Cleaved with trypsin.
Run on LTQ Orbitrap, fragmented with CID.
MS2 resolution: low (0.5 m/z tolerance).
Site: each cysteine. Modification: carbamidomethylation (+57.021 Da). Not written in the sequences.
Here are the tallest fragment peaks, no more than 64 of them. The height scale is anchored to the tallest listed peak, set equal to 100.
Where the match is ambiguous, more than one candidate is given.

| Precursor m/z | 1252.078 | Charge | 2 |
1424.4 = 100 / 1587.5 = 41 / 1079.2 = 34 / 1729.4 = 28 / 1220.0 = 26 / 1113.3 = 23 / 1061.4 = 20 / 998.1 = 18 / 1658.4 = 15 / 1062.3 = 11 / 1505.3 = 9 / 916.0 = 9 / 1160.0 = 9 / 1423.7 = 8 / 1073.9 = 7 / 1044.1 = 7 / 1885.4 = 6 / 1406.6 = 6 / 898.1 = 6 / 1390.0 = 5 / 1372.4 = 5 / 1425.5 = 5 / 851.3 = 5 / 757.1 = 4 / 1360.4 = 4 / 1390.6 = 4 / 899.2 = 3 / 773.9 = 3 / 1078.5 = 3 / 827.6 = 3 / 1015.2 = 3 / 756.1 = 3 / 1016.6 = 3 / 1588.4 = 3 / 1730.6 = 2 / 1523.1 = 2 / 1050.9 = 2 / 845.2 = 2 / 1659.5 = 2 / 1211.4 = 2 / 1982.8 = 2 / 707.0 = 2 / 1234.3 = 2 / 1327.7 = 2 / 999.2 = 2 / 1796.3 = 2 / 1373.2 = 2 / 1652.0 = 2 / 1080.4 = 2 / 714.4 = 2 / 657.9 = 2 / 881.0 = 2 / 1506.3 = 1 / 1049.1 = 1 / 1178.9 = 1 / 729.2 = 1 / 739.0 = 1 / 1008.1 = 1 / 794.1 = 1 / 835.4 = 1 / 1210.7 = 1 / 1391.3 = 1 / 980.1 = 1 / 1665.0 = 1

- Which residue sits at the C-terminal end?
  K, that is, lysine.

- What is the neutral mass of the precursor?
  The neutral mass is 2502.141 Da, from (m/z − 1.00728) × 2.

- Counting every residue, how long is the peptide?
  24 residues.

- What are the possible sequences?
  ALGDNM[Oxidation]GVAAYPTIDFGSGEVQM[Oxidation]K
Estimated probability: 0.99
Alternative assignments: none found

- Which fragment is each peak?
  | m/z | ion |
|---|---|
| 707.0 | y6 |
| 756.1 | b8-H2O |
| 757.1 | b8-NH3 |
| 773.9 | b8 |
| 845.2 | b9 |
| 851.3 | y8 |
| 898.1 | b10-H2O |
| 916.0 | b10 |
| 998.1 | y9 |
| 999.2 | y9 isotope |
| 1016.6 | y19++ |
| 1061.4 | b11-H2O |
| 1073.9 | y20++ |
| 1079.2 | b11 |
| 1113.3 | y10 |
| 1160.0 | y22++ |
| 1372.4 | b14-H2O |
| 1390.6 | b14 |
| 1406.6 | y13-H2O |
| 1424.4 | y13 |
| 1425.5 | y13 isotope |
| 1505.3 | b15 |
| 1506.3 | b15 isotope |
| 1587.5 | y14 |
| 1588.4 | y14 isotope |
| 1658.4 | y15 |
| 1659.5 | y15 isotope |
| 1729.4 | y16 |
| 1982.8 | b20 |

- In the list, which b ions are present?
  b8, b9, b10, b11, b14, b15 and b20.